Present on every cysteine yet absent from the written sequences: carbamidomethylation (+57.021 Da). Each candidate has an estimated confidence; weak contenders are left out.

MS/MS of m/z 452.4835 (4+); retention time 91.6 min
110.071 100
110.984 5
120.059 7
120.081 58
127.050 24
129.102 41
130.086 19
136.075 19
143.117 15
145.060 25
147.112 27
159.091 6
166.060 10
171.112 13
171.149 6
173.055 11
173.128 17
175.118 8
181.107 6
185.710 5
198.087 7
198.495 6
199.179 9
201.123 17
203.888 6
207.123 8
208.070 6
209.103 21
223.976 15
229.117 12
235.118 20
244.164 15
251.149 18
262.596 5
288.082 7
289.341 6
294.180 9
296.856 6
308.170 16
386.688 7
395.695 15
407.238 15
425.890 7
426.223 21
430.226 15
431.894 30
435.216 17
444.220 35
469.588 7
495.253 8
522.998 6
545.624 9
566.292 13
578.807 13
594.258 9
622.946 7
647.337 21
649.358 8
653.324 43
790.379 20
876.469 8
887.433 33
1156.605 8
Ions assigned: 147.112 -> y1, 294.180 -> y2, 495.253 -> y4, 566.292 -> y5, 653.324 -> y6, 790.379 -> y7, 395.695 -> y7^2, 887.433 -> y8, 444.220 -> y8^2, 1156.605 -> y11, 578.807 -> y11^2, 647.337 -> y12^2, 431.894 -> y12^3, 469.588 -> y13^3, 545.624 -> y15^3, 173.055 -> b2, 288.082 -> b3, 129.102 -> y1-18, 130.086 -> y1-17, 386.688 -> y7-18^2, 435.216 -> y8-18^2, 145.060 -> a2, 143.117 -> int. AV-28, 171.112 -> int. AV, 181.107 -> int. HA-28, 201.123 -> int. DL-28, 207.123 -> int. PH-28, 209.103 -> int. HA, 229.117 -> int. DL, 235.118 -> int. PH, 251.149 -> int. LH, 308.170 -> int. HAV, 407.238 -> int. HAVV, 594.258 -> int. PHSASN, 110.071 -> imm. H, 120.081 -> imm. F
Peptide: DGDLLHAVVPHSASNFK
Reliability: 0.99
Close rivals: none close
Precursor mass error: -0.6 ppm | Intensity explained: 74% | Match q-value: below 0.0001 | Stretches of unproven order: D1-G2, A7-V9, S14-N15

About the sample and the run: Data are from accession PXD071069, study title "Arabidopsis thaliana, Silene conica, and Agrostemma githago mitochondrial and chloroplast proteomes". Conditions of this sample: organism: Arabidopsis thaliana; strain: Col-0; material: purified chloroplasts from rosette leaves; time: about 9 weeks after sowing; medium: potting mix, short day (10 h light); extract: PreOmics iST lysis, S-trap tryptic digest. Peptides were produced with trypsin as the protease. Instrument = Q Exactive HF; fragmentation = HCD.